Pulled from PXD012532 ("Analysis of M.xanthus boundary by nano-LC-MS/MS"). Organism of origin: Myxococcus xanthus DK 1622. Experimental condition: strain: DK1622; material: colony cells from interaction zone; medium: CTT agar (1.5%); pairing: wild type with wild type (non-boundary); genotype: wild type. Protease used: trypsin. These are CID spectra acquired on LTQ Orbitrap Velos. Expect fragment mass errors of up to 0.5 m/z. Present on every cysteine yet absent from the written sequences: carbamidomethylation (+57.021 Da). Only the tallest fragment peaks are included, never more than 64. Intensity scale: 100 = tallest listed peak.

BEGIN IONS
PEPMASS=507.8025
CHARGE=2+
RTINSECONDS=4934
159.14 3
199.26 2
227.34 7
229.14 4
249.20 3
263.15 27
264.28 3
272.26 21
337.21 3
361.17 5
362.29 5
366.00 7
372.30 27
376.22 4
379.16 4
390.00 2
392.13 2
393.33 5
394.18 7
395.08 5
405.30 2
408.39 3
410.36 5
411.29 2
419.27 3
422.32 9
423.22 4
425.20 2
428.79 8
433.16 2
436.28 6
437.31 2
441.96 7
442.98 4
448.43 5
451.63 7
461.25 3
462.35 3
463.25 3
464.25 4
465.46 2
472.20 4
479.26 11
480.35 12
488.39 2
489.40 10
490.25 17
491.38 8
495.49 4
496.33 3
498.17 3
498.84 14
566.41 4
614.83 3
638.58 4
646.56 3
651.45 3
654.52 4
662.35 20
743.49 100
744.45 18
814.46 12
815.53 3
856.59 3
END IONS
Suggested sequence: TGLPWVTLK (0.95)
Molecular formula: C49H79N11O12 | Calculated monoisotopic mass: 1013.5910 Da | Error: -0.5 ppm | Explained intensity: 39% | Bonds covered: 3 of 8 | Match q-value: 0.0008 | Order taken from the database: T1-G2, P4-V6, T7-K9
Assignments: 272.26 [b3] | 361.17 [y3] | 372.30 [y6++] | 428.79 [y7++] | 498.84 [precursor-H2O++] | 743.49 [y6] | 744.45 [y6 isotope] | 856.59 [y7]